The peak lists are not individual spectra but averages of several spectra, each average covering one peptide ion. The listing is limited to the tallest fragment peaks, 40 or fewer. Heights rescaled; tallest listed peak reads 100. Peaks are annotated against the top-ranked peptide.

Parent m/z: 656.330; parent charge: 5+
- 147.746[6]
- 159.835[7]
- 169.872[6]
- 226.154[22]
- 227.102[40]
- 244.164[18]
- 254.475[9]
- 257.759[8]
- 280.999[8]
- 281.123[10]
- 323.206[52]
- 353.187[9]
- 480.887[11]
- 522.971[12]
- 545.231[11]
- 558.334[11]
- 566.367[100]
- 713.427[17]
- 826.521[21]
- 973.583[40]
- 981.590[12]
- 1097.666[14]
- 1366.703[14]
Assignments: y2 = 244.164, y5 = 566.367, y6 = 713.427, y7 = 826.521, y8 = 973.583, y2-H2O = 226.154, internal PE = 227.102, internal PPK = 323.206
Interpretation: SCDKTHTC(cam)PPC(cam)PAPELLGGPSVFLFPPKPK - about even, 60%

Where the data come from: Peptide fragmentation: HCD.